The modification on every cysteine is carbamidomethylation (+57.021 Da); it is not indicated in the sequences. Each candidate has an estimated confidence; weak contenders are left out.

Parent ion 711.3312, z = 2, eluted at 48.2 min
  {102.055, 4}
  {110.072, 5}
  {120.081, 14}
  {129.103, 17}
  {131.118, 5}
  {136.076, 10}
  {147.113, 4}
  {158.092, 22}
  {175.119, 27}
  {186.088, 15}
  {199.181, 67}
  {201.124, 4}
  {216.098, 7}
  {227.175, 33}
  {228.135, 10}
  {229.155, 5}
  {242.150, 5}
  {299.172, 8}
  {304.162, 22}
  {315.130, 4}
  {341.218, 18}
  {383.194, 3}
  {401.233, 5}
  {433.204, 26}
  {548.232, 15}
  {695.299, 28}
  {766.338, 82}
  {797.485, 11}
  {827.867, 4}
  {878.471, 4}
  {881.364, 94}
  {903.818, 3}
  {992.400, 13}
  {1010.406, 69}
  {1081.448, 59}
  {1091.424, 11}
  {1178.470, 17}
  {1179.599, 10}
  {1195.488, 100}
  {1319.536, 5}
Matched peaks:
* 102.055 = imm(E)
* 120.081 = imm(F)
* 158.092 = y1-NH3
* 175.119 = y1
* 186.088 = int NA
* 199.181 = a2
* 227.175 = b2
* 228.135 = int LN
* 299.172 = int LNA
* 304.162 = y2
* 315.130 = int NAE
* 341.218 = b3
* 433.204 = y3
* 548.232 = y4
* 695.299 = y5
* 766.338 = y6
* 881.364 = y7
* 992.400 = y8-H2O
* 1010.406 = y8
* 1081.448 = y9
* 1178.470 = y10-NH3
* 1195.488 = y10
Assignment: LLNAEDAFDEER
Conf.: firm
Mods: none; Calculated monoisotopic mass: 1420.6470 Da; Mass error: +0.6 ppm; Share of listed intensity explained: 86%; Bond coverage: 10 of 11; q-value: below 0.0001; Order not fixed by the main ion series: none

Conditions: Organism of origin: Schistosoma mansoni. Recorded for this sample: material: esophageal fragment; time: adult, 45 days after mouse infection. The digest was prepared with trypsin.